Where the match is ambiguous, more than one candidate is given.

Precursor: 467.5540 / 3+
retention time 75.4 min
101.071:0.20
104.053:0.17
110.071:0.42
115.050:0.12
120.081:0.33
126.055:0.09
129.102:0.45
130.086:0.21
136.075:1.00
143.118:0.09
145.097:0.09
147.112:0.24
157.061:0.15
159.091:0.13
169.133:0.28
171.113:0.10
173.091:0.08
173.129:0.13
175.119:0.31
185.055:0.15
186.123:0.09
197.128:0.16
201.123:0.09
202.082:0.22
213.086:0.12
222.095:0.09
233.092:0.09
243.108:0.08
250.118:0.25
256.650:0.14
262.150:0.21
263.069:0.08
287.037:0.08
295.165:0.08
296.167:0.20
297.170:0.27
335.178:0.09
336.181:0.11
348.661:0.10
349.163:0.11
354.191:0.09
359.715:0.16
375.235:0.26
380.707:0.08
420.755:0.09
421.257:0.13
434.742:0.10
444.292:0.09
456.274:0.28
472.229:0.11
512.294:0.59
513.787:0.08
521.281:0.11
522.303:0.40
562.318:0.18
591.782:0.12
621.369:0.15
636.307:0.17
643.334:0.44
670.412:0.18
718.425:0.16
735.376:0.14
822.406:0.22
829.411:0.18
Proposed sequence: SNQGANWMHLSR
ID confidence: confident, 99%
Calculated monoisotopic mass: 1399.6415 Da | Precursor error: -1.0 ppm | Backbone bonds with an ion: 8 of 11 | Protein: Serine/threonine-protein kinase RIO2 (RIO2, P40160) | Protein positions: 145-156 | Measured neutral mass: 1399.640 Da
Fragment ions:
101.071	imm Q
104.053	imm M
110.071	imm H
159.091	imm W
175.119	y1
185.055	b2-NH3
202.082	b2
243.108	int GAN
256.650	y4 2+
262.150	y2
375.235	y3
472.229	y7 2+
512.294	y4
591.782	y10-NH3 2+
643.334	y5
829.411	y6

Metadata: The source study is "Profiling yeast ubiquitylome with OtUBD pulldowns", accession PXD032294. The sample under study is from Saccharomyces cerevisiae. Recorded for this sample: material: whole cell lysate, affinity pulldown eluate; medium: YPD; time: mid-exponential phase. enzyme=trypsin. Spectra from Q Exactive.